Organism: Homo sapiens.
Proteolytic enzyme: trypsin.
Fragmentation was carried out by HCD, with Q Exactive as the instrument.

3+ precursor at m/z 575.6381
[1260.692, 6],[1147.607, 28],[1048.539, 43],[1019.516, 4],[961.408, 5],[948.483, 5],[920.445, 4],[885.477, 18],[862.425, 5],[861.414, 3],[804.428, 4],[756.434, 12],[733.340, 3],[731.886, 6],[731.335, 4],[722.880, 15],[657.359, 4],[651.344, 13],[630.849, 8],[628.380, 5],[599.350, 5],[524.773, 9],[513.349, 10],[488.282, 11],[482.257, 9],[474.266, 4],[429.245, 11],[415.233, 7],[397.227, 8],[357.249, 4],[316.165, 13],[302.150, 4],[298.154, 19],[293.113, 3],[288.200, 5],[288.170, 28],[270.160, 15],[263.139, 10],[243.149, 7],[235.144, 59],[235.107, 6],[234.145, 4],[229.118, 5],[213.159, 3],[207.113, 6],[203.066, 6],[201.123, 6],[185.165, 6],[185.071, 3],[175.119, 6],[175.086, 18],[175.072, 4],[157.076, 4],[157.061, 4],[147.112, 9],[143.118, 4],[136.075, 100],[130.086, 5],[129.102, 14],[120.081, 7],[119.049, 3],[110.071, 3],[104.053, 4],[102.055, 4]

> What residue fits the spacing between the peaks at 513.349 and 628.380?
The spacing comes out at 115.031. That corresponds to aspartate (D), residue mass 115.027.

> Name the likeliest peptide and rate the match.
YVW(ox)LVYEQDRPLK (90%)

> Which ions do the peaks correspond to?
{"136.075": "immonium Y", "235.144": "a2", "1048.539": "y8", "1147.607": "y9", "288.170": "int W(ox)L-CO", "885.477": "y7", "722.880": "y11-H2O^2", "129.102": "y1-H2O", "316.165": "int W(ox)L", "756.434": "y6", "263.139": "b2", "513.349": "y4", "524.773": "y8^2", "147.112": "y1", "630.849": "y10^2", "415.233": "int VW(ox)L", "185.165": "int LV-CO", "1260.692": "y10", "731.886": "y11^2", "130.086": "y1-NH3", "628.380": "y5", "102.055": "immonium E", "357.249": "y3", "302.150": "int VW(ox)", "213.159": "int LV", "293.113": "int YE"}